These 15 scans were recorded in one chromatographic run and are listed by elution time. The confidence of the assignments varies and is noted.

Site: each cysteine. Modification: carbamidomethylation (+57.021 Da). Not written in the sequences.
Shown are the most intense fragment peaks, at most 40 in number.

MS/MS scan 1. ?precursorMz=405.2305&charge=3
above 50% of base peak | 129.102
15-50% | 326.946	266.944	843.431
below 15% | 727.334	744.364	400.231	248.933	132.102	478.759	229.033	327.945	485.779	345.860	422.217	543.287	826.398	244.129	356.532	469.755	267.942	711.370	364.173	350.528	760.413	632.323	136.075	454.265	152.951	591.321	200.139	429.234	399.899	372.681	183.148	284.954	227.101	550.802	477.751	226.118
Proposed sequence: KDPLKDGEAKI
How sure: 90%
Marked peaks:
132.102: y1
485.779: y9²⁺
543.287: y10²⁺
244.129: b2
760.413: y7
632.323: y6
454.265: b4
227.101: b2-NH3
477.751: b9²⁺
226.118: b2-H2O

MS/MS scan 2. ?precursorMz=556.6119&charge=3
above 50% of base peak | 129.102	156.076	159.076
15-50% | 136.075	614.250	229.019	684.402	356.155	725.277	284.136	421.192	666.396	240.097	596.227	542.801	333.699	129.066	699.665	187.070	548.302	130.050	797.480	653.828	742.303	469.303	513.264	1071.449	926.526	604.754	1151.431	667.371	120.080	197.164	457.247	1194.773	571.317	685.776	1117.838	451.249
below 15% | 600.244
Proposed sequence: KVIQQSLEQEEAEH
How sure: 99%
Marked peaks:
156.076: y1
614.250: y5
684.402: b6
356.155: y3
725.277: y6-NH3
666.396: b6-H2O
596.227: y5-H2O
333.699: b6-H2O²⁺
797.480: b7
742.303: y6
1071.449: y9
926.526: b8
667.371: b6-NH3

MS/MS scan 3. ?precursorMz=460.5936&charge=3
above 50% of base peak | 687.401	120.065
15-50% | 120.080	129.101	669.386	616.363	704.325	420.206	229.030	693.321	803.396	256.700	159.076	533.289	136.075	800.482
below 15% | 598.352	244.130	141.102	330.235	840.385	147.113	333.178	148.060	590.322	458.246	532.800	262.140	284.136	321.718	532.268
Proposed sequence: KKAVIFCLSADK
How sure: 99%
Marked peaks:
120.080: imm(F)
129.101: b2²⁺
420.206: y4
693.321: y6
533.289: y5
244.130: y2-H2O
840.385: y7
147.113: y1
333.178: y3
262.140: y2

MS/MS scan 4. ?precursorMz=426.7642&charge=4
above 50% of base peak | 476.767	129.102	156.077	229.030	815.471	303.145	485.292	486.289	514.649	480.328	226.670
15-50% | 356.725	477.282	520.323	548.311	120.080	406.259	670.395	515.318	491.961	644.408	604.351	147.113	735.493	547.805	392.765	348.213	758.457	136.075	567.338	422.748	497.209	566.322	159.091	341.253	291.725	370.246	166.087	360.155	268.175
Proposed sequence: KRVLIAAHGNSLRGIV
How sure: 90%
Marked peaks:
476.767: y9²⁺
815.471: y8
480.328: b4-NH3
491.961: b14³⁺
644.408: y6
604.351: y12²⁺
735.493: b7-NH3
547.805: y11²⁺
758.457: y7
268.175: b2-NH3

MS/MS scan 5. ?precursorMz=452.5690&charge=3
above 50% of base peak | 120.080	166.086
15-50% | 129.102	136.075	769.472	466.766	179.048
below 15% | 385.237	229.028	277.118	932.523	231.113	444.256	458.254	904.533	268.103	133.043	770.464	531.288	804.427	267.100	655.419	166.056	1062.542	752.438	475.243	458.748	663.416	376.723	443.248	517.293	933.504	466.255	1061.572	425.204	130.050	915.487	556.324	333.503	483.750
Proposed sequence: KSARVINYEEF
How sure: 99%
Marked peaks:
120.080: imm(F)
166.086: y1
136.075: imm(Y)
769.472: b7
466.766: b8²⁺
385.237: b7²⁺
277.118: y2-H2O
932.523: b8
458.254: b8-NH3²⁺
904.533: a8
531.288: b9²⁺
655.419: b6
752.438: b7-NH3
376.723: b7-NH3²⁺
1061.572: b9
915.487: b8-NH3

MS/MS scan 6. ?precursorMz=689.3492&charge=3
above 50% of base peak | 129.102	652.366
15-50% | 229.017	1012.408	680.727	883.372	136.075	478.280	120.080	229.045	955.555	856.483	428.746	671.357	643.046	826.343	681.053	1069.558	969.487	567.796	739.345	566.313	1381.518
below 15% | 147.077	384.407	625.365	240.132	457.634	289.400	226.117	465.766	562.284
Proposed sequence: KTIRDLEVVEGSAARFDC
How sure: 90%
Marked peaks:
1012.408: y9
883.372: y8
478.280: b8²⁺
120.080: imm(F)
955.555: b8
856.483: b7
428.746: b7²⁺
826.343: y7
969.487: y17²⁺

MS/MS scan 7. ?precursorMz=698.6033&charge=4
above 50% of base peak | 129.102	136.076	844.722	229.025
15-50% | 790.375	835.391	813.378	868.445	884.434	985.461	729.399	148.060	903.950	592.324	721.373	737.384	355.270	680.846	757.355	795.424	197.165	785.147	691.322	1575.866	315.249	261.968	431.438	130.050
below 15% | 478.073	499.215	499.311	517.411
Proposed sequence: KLLPLNDCRYALYDATYETKESK
How sure: 90%
Marked peaks:
129.102: y1-H2O
136.076: imm(Y)
868.445: b14²⁺
884.434: y7
729.399: b12²⁺
592.324: y5
721.373: y6
355.270: b3

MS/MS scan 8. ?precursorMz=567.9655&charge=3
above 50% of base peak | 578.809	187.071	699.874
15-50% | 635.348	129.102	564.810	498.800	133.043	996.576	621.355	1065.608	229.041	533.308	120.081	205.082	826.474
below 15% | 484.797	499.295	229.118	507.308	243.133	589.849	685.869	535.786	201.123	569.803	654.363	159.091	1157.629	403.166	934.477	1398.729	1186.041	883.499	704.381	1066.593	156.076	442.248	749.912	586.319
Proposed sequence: KIREIADGLCLEVEG
How sure: 99%
Marked peaks:
578.809: b10²⁺
187.071: y2-H2O
699.874: b12²⁺
635.348: b11²⁺
498.800: b9²⁺
133.043: imm(C(cam))
996.576: b9
205.082: y2
826.474: b7
229.118: EV internal
243.133: EI internal
201.123: EV-CO internal
569.803: b10-H2O²⁺
403.166: CLE internal
1398.729: b12
883.499: b8
442.248: b8²⁺

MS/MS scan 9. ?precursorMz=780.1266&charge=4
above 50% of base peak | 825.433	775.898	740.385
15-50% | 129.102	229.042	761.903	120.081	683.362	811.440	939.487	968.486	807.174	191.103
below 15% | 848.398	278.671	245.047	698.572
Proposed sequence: KPRPTRAEGSDVANAVLDGADCIM[Oxidation]LSGETA
How sure: 60%
Marked peaks:
825.433: b16²⁺
775.898: b15²⁺
740.385: b14²⁺
683.362: b13²⁺
939.487: b18²⁺
191.103: y2

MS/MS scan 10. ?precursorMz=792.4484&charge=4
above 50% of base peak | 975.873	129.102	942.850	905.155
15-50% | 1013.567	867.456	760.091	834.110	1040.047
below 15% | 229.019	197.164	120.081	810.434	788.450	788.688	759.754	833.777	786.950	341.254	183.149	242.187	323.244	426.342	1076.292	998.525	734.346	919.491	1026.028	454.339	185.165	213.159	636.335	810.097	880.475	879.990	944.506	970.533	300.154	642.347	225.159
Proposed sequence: KLVIITAGARQQEGESRLNLVQRNVNIF
How sure: 90%
Marked peaks:
975.873: y26³⁺
942.850: y25³⁺
905.155: y24³⁺
1013.567: y27³⁺
867.456: y23³⁺
834.110: y22³⁺ isotope
120.081: imm(F)
810.434: y21³⁺ isotope
833.777: y22³⁺
786.950: y13²⁺
341.254: b3
242.187: b2
323.244: b3-H2O
426.342: a4
454.339: b4
185.165: LV-CO internal
213.159: LV internal
810.097: y21³⁺
879.990: y15²⁺
944.506: y16²⁺
225.159: b2-NH3

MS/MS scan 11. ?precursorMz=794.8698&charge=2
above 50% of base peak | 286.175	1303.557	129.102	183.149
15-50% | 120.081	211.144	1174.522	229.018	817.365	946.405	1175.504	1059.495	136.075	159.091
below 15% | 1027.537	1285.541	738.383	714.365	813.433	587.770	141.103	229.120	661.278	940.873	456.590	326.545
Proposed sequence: KGEWCGVELDEPLG
How sure: 90%
Marked peaks:
286.175: y3
1303.557: b11
183.149: PL-CO internal
211.144: PL internal
1174.522: b10
817.365: b7
946.405: b8
1059.495: b9
159.091: imm(W)
1285.541: b11-H2O
587.770: b10²⁺
229.120: VE internal
661.278: b5

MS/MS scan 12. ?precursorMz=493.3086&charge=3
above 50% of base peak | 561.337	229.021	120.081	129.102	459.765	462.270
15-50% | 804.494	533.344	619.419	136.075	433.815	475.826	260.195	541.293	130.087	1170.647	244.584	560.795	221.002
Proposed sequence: KAYVVLGQFLVLK
How sure: 90%
Marked peaks:
561.337: b5
120.081: imm(F)
129.102: y1-H2O
462.270: b4
804.494: y7
533.344: a5
619.419: y5
136.075: imm(Y)
260.195: y2
130.087: y1-NH3

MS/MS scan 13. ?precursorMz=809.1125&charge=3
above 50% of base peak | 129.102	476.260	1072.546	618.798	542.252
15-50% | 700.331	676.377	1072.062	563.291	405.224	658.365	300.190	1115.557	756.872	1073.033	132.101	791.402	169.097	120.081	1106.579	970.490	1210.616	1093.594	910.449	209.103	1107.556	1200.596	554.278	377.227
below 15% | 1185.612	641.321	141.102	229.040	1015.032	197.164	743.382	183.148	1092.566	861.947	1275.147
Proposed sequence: KITSCIFQLLQEAGIKTAFTR
How sure: 60%
Marked peaks:
476.260: y4-H2O
405.224: y3-H2O
658.365: b11-NH3²⁺
120.081: imm(F)
1093.594: y10
1092.566: y19²⁺

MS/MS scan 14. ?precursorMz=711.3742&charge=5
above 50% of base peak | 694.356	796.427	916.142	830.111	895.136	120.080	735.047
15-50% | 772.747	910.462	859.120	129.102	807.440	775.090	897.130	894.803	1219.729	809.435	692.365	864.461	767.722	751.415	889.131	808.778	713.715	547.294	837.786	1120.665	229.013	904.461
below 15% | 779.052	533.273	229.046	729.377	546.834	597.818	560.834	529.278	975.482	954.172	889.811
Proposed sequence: KM[Oxidation]AVTFIGNSTAIQELFKRISEQFTAM[Oxidation]FRR
How sure: 90%
Marked peaks:
694.356: b6
796.427: y19³⁺
916.142: y23³⁺
830.111: y20³⁺
120.080: imm(F)
735.047: y17³⁺
772.747: y18³⁺
859.120: y21³⁺
807.440: b7
897.130: y22³⁺
692.365: y16³⁺
864.461: b8
547.294: b5
533.273: b10²⁺
529.278: b5-H2O

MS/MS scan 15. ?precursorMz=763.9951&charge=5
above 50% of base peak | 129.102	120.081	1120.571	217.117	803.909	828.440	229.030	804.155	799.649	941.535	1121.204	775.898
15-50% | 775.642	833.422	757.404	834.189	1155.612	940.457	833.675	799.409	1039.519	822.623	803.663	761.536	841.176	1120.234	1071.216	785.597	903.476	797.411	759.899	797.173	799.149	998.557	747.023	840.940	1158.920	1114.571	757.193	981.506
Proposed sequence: KSLADELALVDVLEDKLKGEM[Oxidation]M[Oxidation]DLQHGSLFLQTP
How sure: 60%
Marked peaks:
120.081: imm(F)
1120.571: b30³⁺ isotope
217.117: y2
828.440: b8
941.535: b9
757.404: b7
1155.612: b11
1120.234: b30³⁺
1071.216: b29³⁺
797.411: b15-H2O²⁺
981.506: y9-H2O

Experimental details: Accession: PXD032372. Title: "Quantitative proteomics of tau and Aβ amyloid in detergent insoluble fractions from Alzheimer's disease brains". Taxon: Homo sapiens. Cleavage enzyme: Lys-N. Instrument: Orbitrap Eclipse; fragmentation: HCD.